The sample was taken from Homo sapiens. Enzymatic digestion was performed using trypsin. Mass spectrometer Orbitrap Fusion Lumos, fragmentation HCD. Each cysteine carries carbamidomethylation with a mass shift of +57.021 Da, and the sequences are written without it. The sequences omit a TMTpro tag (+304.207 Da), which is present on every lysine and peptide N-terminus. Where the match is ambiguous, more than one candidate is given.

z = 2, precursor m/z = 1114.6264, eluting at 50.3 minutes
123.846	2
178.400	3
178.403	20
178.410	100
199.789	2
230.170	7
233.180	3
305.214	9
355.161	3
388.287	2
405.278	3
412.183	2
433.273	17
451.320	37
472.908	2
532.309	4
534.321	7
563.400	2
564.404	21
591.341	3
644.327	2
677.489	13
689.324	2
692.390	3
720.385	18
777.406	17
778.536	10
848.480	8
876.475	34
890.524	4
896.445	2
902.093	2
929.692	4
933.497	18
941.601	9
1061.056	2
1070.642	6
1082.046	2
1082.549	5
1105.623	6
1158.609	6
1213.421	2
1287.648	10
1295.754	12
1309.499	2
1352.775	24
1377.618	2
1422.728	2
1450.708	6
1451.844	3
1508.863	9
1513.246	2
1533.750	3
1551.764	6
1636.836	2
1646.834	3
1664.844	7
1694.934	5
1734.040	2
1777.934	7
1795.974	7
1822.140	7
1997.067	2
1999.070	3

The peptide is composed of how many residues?
Residue count: 15.

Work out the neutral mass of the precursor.
2227.238 Da, found by subtracting 1.00728 from the m/z and multiplying the difference by 2.

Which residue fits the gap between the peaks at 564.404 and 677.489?
The residue matching the gap of 113.085 is leucine or isoleucine (L/I), residue mass 113.084.

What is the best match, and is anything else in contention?
  QTGEGVGPQEYTLLK, almost certain

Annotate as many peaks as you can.
whole tag (305.214), internal PQE (355.161), a1 (405.278), internal GPQE (412.183), b1 (433.273), y1 (451.320), b2 (534.321), y2 (564.404), b3 (591.341), y3 (677.489), a4 (692.390), b4 (720.385), b5 (777.406), y4 (778.536), a6 (848.480), b6 (876.475), b7 (933.497), y5 (941.601), y6 (1070.642), p-H2O²⁺ (1105.623), b9 (1158.609), b10 (1287.648), y8 (1295.754), y9 (1352.775), b11 (1450.708), y10 (1451.844), y11 (1508.863), b12-H2O (1533.750), b12 (1551.764), b13-H2O (1646.834), b13 (1664.844), y13 (1694.934), b14 (1777.934), y14 (1795.974)

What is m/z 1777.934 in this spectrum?
The ion b14 accounts for m/z 1777.934: the first 14 residues (QTGEGVGPQEYTLL), charge 1+.